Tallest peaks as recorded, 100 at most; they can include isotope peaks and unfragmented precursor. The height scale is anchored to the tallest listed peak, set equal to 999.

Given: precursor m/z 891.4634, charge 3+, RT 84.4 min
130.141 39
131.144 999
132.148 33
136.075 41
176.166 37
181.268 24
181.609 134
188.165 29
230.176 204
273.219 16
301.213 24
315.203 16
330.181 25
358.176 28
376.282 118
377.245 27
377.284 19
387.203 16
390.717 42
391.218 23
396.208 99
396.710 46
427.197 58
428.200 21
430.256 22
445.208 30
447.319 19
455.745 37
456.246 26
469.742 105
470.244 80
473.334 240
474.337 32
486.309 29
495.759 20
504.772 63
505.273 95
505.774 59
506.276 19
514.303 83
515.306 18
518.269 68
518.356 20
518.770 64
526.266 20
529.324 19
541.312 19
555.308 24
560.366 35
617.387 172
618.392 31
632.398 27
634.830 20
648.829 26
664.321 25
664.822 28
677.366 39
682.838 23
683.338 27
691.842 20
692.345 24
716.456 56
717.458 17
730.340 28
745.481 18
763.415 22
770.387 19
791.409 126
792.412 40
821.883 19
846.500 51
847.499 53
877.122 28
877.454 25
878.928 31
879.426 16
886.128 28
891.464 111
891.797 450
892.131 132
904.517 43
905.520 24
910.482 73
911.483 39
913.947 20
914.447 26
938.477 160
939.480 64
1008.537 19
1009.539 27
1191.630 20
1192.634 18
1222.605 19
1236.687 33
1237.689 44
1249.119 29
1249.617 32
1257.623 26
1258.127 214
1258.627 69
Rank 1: [TMT6plex]-FHYNFPPYSVGETGMVGSPK[TMT6plex]
Assignment confidence: 0.99
Modified residues: a TMT 6/10/11-plex tag on the N-terminus and a TMT 6/10/11-plex tag on K20 | Monoisotopic mass: 2671.3510 Da | Error: +6.5 ppm | Matched intensity: 57% | Backbone bonds with an ion: 15 of 19 | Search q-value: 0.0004 | Protein: Polyribonucleotide nucleotidyltransferase (pnp, Q8X9M3) | Position in protein: 378-397 | Specificity: one end was not made by the enzyme | Order taken from the database: P7-S9, G11-T13
Marked peaks: 376.282 y1, 473.334 y2, 560.366 y3, 617.387 y4, 716.456 y5, 847.499 y6, 904.517 y7, 1191.630 y10, 377.245 b1, 514.303 b2, 677.366 b3, 791.409 b4, 396.208 b4^2, 938.477 b5, 469.742 b5^2, 518.269 b6^2, 691.842 b9^2, 330.181 b3-H2O^2, 387.203 b4-H2O^2, 682.838 b9-H2O^2, 683.338 b9-NH3^2, 486.309 a2, 763.415 a4, 910.482 a5, 891.464 precursor^3, 358.176 internal-PPY, 445.208 internal-PPYS, 136.075 imm Y, 130.141 tag reporter, 131.144 tag reporter, 132.148 tag reporter isotope, 377.284 y1 isotope, 396.710 b4^2 isotope, 470.244 b5^2 isotope, 474.337 y2 isotope, 515.306 b2 isotope, 518.770 b6^2 isotope, 618.392 y4 isotope, 692.345 b9^2 isotope, 717.458 y5 isotope, 792.412 b4 isotope, 905.520 y7 isotope, 911.483 a5 isotope, 939.480 b5 isotope, 1192.634 y10 isotope

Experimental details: The origin of the sample is Escherichia coli. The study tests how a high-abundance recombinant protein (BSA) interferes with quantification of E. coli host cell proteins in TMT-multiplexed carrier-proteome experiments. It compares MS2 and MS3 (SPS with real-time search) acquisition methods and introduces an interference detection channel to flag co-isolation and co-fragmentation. The protein sample was treated with trypsin for digestion. Instrument used: Orbitrap Fusion. Fragmentation used: HCD.